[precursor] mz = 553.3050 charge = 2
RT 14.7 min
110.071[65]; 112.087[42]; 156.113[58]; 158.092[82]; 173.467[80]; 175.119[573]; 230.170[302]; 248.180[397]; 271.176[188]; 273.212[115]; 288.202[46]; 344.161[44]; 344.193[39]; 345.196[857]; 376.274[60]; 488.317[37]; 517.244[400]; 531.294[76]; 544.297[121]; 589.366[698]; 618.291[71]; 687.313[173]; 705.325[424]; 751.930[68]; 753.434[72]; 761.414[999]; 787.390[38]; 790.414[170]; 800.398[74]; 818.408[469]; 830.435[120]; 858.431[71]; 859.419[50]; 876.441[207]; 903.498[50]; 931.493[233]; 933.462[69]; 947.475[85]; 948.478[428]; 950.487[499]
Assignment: (tmt)-N(deam)GDTSILR - confident
Modified residues: a TMT 6/10/11-plex tag on the N-terminus and deamidation on N1
Precursor error: -2.1 ppm
Backbone bonds with an ion: 6 of 7
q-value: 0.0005
From protein: Uncharacterized protein (CTHT_0060540, G0SF23)
Protein positions: 311-318
Residues the ladder does not order: G2-D3
Peak identities:
imm. R-17: 112.087
y1-17: 158.092
y1: 175.119
cleaved tag: 230.170
y2-17: 271.176
y2: 288.202
b1: 345.196
y4: 488.317
b3: 517.244
prec-18^2: 544.297
y5: 589.366
b4: 618.291
b5-18: 687.313
b5: 705.325
y7: 761.414
a6: 790.414
b6-18: 800.398
b6: 818.408
a7: 903.498
b7: 931.493

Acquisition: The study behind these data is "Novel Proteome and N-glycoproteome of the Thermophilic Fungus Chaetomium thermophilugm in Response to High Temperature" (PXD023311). The sample comes from Thermochaetoides thermophila. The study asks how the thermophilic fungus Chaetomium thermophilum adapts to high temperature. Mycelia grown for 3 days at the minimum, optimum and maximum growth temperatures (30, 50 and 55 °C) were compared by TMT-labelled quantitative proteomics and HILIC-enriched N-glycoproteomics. Sample conditions: strain: CGMCC 3.17990; material: mycelium; medium: CCM medium; time: 3 days growth; temperature: 30, 50 and 55 °C mixed in one TMT set; fraction: 6. Cleaved with trypsin. Note that the data were acquired on Q Exactive Plus with HCD fragmentation.